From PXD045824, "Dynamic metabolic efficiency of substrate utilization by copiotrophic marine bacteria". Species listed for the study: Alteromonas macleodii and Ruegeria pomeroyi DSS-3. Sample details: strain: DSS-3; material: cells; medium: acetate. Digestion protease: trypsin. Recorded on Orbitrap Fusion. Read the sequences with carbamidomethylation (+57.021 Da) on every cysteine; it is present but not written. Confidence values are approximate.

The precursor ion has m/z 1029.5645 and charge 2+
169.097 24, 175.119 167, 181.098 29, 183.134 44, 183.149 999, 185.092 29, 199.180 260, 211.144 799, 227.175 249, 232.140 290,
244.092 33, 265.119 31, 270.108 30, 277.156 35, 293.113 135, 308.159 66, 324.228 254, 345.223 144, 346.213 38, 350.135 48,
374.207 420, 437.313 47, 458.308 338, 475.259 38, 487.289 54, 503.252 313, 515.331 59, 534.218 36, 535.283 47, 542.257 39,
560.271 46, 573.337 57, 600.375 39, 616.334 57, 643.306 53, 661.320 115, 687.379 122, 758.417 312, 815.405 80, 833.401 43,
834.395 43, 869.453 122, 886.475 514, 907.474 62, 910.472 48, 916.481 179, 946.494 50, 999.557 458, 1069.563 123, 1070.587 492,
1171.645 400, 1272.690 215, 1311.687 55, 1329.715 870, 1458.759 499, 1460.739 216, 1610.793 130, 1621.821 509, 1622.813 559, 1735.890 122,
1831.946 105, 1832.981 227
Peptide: ILPIYEGTTAIQANDLLGR - 0.99
Mods: none
Chemical formula: C92H152N24O29
Theoretical neutral mass: 2057.1157 Da
Explained intensity: 86%
From protein: 3-methylmercaptopropionyl-CoA dehydrogenase (dmdC, Q5LLW7)
Protein positions: 430-448
Species: Ruegeria pomeroyi
Observed mass: 2057.114 Da
Marked peaks:
175.119	y1
232.140	y2
345.223	y3
458.308	y4
573.337	y5
687.379	y6
758.417	y7
886.475	y8
999.557	y9
1070.587	y10
1171.645	y11
1272.690	y12
1329.715	y13
1458.759	y14
1621.821	y15
1831.946	y17
916.481	y17^2+
227.175	b2
324.228	b3
437.313	b4
600.375	b5
869.453	y8-NH3
1311.687	y13-H2O
907.474	y17-H2O^2+
199.180	a2
183.149	LP-CO internal
211.144	LP internal
265.119	YE-CO internal
277.156	IY internal
293.113	YE internal
350.135	YEG internal
374.207	PIY internal
487.289	LPIY internal
503.252	PIYE internal
560.271	PIYEG internal
661.320	PIYEGT internal
1622.813	y15 13C